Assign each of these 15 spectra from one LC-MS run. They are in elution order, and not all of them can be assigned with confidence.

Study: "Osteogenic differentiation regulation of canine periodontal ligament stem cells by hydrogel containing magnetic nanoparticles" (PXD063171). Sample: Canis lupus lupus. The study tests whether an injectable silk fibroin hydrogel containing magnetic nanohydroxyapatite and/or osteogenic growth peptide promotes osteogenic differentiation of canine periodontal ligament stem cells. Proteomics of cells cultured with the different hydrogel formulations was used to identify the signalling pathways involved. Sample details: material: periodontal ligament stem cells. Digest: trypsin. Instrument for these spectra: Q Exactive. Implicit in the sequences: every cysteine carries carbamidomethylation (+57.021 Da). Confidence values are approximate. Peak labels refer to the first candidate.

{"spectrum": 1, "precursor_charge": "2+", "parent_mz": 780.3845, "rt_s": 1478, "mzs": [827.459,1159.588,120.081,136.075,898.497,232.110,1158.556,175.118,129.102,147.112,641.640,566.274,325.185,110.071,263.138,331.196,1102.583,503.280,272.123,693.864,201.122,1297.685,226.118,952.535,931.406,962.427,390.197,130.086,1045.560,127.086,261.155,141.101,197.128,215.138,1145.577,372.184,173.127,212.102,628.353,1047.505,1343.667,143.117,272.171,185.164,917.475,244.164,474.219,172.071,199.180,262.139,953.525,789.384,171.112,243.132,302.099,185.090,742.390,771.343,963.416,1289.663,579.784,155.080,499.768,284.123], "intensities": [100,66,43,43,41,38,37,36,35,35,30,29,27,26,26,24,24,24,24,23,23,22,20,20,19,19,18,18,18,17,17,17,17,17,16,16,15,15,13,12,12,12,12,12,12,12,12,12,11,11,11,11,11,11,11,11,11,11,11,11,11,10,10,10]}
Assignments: none
Possible sequences: unidentified
Precursor neutral mass: 1558.754 Da

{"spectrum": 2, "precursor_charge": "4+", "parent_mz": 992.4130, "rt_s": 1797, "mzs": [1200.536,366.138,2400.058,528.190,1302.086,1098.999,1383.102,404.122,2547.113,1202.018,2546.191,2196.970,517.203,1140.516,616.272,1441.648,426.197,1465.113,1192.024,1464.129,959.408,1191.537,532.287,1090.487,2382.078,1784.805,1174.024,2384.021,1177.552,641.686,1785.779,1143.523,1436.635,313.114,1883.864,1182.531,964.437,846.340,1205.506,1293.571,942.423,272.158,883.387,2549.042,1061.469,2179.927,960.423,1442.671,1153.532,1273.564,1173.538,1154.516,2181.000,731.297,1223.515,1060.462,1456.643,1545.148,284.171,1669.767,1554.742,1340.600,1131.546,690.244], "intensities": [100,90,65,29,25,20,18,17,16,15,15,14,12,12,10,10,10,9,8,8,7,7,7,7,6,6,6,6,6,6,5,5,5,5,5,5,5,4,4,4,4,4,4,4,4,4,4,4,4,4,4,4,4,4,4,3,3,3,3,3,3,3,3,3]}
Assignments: none
Possible sequences: not identified
Precursor neutral mass: 3965.623 Da

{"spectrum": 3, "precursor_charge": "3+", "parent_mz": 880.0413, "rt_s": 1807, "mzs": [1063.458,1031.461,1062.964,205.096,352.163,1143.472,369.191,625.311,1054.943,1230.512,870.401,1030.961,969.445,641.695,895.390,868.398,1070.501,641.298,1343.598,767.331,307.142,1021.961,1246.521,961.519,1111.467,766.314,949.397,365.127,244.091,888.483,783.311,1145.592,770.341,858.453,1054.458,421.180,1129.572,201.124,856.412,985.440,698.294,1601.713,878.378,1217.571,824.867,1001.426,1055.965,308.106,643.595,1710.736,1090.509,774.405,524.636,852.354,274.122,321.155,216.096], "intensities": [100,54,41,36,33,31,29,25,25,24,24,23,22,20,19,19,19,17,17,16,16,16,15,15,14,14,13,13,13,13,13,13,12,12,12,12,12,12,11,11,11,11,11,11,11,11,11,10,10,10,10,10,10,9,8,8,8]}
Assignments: none
Possible sequences: none found
Precursor neutral mass: 2637.102 Da

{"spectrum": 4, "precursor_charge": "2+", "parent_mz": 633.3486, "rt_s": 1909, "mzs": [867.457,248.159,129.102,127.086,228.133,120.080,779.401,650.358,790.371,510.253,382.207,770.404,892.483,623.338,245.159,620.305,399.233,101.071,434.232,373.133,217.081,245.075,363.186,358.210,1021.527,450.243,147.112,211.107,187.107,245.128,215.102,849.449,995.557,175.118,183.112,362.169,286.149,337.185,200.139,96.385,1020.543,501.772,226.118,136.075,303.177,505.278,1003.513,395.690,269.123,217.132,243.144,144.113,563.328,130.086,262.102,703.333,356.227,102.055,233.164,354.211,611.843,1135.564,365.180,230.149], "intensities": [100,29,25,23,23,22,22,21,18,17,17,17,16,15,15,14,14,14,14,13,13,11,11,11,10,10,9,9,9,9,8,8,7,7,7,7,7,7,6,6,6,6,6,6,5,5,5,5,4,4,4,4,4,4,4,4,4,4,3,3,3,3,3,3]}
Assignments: none
Possible sequences: not identified
Precursor neutral mass: 1264.683 Da

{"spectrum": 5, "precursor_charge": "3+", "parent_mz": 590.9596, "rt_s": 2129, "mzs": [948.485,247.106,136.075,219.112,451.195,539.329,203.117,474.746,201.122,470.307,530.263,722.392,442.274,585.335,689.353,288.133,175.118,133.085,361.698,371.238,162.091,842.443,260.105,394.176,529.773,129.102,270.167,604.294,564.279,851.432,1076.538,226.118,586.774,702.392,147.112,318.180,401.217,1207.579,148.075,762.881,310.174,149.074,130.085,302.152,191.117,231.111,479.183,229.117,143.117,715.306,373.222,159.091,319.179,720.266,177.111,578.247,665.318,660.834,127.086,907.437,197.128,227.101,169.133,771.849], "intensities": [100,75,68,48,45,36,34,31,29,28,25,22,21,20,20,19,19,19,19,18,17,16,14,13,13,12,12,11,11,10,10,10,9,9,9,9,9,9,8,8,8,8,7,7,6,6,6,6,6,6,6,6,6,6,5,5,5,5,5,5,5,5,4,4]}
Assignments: none
Possible sequences: unassigned
Precursor neutral mass: 1769.857 Da

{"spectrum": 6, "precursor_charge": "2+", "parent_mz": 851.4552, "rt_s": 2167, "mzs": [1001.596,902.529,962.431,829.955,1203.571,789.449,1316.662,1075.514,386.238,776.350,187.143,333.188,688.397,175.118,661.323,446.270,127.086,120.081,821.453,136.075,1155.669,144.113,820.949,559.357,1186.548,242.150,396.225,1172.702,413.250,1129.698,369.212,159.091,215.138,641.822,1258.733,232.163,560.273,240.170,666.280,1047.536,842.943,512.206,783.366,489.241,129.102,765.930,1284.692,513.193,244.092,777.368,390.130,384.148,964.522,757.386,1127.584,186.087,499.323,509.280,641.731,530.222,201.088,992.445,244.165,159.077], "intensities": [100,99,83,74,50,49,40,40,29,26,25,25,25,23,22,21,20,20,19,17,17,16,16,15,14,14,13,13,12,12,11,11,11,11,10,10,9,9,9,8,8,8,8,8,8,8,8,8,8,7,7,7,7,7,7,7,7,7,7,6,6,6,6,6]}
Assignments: none
Possible sequences: not identified
Precursor neutral mass: 1700.896 Da

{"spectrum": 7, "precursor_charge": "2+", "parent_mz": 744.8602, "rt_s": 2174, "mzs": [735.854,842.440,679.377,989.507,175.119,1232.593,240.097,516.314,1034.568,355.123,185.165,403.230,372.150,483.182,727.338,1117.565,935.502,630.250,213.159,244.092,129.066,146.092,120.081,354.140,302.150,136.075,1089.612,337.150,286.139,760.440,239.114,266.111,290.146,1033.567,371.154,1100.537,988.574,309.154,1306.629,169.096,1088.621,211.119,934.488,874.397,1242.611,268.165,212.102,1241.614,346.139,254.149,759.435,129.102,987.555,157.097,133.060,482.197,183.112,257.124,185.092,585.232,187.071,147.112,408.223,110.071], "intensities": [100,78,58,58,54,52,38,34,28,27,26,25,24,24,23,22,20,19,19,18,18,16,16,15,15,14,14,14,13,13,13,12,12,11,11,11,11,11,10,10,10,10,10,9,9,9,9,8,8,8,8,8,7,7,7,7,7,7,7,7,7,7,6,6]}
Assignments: none
Possible sequences: not identified
Precursor neutral mass: 1487.706 Da

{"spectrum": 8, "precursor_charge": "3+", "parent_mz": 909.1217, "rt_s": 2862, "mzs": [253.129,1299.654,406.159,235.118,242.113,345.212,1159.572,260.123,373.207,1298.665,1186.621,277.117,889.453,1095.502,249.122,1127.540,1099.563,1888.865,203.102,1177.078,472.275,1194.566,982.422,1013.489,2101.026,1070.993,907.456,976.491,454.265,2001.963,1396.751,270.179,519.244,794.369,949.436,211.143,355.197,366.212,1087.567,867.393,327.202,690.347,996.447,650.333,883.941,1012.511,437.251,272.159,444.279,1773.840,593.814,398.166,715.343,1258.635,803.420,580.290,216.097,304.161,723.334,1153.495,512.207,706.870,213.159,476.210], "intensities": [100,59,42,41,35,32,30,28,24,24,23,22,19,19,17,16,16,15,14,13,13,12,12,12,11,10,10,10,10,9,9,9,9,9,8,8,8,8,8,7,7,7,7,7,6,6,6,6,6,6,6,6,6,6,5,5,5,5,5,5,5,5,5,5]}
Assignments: none
Possible sequences: not identified
Precursor neutral mass: 2724.343 Da

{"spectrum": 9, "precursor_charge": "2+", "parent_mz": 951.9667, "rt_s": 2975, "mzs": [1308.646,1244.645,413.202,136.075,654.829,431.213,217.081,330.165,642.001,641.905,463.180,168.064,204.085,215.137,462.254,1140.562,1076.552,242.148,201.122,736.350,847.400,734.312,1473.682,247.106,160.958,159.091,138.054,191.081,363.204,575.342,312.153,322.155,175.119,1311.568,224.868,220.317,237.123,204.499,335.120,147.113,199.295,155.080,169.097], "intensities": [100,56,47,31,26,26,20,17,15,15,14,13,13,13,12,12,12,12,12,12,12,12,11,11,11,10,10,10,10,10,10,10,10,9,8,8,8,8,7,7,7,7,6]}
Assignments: none
Possible sequences: no confident match
Precursor neutral mass: 1901.919 Da

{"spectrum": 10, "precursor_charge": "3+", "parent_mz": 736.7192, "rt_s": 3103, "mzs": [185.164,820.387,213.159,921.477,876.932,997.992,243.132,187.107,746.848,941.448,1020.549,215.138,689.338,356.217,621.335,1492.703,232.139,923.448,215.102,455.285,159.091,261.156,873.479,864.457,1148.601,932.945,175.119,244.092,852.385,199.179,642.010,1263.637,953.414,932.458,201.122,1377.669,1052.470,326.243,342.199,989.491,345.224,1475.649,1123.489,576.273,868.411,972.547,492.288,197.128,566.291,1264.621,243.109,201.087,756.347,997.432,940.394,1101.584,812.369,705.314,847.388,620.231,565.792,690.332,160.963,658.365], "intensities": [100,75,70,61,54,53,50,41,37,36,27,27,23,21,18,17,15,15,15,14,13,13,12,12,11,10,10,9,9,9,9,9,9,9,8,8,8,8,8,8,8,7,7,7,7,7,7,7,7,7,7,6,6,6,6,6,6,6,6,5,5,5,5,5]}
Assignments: none
Possible sequences: no reliable match
Precursor neutral mass: 2207.136 Da
Seems to contain ions of: VIIELFDNDQVGKDEFLGR, charge 3, m/z 736.39; its peaks: 175.119 (y1) | 213.159 (b2) | 232.139 (y2) | 326.243 (b3) | 345.224 (y3) | 455.285 (b4) | 621.335 (y5) | 864.457 (y7) | 921.477 (y8) | 1020.549 (y9) | 1148.601 (y10) | 1263.637 (y11) | 1377.669 (y12) | 1492.703 (y13)

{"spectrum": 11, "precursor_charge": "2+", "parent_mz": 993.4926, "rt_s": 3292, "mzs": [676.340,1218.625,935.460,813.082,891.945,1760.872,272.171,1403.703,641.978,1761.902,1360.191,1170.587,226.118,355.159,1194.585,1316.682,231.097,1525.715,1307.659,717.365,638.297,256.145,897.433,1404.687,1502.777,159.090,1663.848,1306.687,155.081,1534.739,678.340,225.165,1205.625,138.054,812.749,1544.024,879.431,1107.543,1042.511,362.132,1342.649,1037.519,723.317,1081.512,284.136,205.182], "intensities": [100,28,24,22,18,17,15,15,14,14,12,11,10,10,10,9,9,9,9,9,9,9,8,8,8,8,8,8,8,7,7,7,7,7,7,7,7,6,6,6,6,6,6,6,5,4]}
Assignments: none
Possible sequences: no peptide assigned
Precursor neutral mass: 1984.971 Da

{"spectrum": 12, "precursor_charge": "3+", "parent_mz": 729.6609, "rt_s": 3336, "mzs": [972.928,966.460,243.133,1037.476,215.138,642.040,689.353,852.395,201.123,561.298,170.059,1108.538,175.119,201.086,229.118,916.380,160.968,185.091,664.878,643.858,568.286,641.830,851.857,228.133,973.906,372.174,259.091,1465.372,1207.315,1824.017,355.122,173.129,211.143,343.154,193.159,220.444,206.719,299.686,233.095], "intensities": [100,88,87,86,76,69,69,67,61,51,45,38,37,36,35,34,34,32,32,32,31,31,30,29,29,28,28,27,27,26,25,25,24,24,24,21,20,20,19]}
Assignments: none
Possible sequences: unassigned
Precursor neutral mass: 2185.961 Da

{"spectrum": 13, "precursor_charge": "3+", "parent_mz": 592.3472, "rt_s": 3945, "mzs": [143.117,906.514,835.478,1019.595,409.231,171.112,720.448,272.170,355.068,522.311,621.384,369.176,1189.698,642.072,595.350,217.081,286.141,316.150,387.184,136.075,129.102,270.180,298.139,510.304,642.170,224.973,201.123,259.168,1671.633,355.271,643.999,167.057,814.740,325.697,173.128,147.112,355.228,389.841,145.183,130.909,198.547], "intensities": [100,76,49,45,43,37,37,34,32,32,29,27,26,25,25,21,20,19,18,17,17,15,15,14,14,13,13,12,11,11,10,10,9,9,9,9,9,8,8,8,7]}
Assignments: none
Possible sequences: unidentified
Precursor neutral mass: 1774.020 Da

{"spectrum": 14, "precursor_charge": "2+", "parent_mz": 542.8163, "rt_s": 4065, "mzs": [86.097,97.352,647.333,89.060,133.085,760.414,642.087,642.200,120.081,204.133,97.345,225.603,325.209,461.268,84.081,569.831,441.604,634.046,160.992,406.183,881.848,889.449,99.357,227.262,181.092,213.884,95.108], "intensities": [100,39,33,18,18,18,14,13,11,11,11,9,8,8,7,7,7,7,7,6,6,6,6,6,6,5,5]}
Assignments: none
Possible sequences: none found
Precursor neutral mass: 1083.618 Da

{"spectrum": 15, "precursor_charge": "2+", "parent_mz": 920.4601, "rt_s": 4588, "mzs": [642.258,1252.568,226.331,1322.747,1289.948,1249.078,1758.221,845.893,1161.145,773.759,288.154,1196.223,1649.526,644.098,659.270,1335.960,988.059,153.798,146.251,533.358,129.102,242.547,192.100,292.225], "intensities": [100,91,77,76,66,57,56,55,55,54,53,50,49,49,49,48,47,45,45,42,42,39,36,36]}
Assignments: none
Possible sequences: none found
Precursor neutral mass: 1838.906 Da